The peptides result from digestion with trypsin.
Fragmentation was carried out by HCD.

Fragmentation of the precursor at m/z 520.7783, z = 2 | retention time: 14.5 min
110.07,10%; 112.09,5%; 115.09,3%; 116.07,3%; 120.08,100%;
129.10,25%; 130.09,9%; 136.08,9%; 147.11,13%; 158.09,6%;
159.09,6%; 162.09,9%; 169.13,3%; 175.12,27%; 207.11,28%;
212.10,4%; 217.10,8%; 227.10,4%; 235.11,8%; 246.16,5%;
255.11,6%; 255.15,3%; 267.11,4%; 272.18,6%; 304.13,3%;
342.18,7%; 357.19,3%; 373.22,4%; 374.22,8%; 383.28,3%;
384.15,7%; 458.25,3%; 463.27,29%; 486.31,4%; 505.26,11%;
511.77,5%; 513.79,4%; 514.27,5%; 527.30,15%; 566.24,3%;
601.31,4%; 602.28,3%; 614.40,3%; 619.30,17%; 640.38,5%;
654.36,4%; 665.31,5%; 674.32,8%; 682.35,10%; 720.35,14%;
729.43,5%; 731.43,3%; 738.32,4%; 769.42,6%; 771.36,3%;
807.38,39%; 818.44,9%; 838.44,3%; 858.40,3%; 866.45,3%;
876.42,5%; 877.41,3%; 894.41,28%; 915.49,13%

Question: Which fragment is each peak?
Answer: {"112.09": "imm. R-NH3", "158.09": "y1-NH3", "175.12": "y1", "207.11": "y4-NH3++", "255.11": "b2-NH3", "255.15": "y5-H2O++", "342.18": "y3-NH3", "384.15": "b3-NH3", "463.27": "y8++", "511.77": "precursor-H2O++", "514.27": "b4", "527.30": "y5", "640.38": "y6", "682.35": "b6", "769.42": "y7", "838.44": "a8", "866.45": "b8"}

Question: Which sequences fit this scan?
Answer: DRELPAPSR, probability 99%
Likely interfering peptide: FSSTNMQAR, 2+, precursor 521.24. Ions: b2 235.11, y2 246.16, y3 374.22, y4 505.26, y5 619.30, y6 720.35, y7 807.38, y8 894.41